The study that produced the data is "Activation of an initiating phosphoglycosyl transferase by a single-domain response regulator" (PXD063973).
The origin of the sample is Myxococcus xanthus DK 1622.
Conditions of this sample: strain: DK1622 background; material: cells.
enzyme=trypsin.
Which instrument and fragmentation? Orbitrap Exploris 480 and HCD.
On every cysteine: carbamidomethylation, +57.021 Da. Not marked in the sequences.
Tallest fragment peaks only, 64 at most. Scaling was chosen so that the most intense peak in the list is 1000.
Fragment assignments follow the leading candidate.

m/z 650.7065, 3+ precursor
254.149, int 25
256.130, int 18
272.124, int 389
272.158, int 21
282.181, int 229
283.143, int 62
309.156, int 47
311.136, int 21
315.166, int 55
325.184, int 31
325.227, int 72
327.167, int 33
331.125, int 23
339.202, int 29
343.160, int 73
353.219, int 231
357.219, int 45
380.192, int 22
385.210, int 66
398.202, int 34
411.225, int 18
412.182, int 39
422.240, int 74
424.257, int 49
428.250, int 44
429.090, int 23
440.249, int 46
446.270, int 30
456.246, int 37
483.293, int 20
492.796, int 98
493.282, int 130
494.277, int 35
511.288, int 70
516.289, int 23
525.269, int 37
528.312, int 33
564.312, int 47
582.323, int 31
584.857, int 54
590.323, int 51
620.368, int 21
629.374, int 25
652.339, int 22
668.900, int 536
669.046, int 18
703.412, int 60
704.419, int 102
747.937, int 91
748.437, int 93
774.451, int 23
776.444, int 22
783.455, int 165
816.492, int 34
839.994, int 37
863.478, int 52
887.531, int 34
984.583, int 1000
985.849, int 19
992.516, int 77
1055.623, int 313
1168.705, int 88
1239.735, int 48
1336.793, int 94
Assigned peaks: 984.583 is y9+, 668.900 is y13++, 272.124 is b3+, 1055.623 is y10+, 353.219 is APAL internal, 282.181 is PAL internal, 783.455 is y16++, 704.419 is y14++, 492.796 is y9++, 1336.793 is y13+, 748.437 is y15++ isotope, 747.937 is y15++, 1168.705 is y11+, 385.210 is b4+, 703.412 is y6+, 584.857 is y11++, 590.323 is y5+, 1239.735 is y12+, 357.219 is y3-NH3+, 428.250 is a5+, 525.269 is b6-H2O+, 456.246 is b5+, 839.994 is y17++, 816.492 is y7+, 887.531 is y8+, 528.312 is y10++, 327.167 is ASAP internal, 254.149 is IAS-H2O internal, 774.451 is y16-H2O++, 272.158 is IAS internal, 620.368 is y12++, 256.130 is SAP internal
Call: GDVIASAPALAPALLSEAKR, 99%
Intensity explained: 76% | Backbone bonds with an ion: 13 of 19 | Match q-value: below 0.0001 | Protein match: Inositol-1-monophosphatase (suhB, Q1DB15) | Protein positions: 242-261 | Taxon: Myxococcus xanthus | Observed mass: 1949.098 Da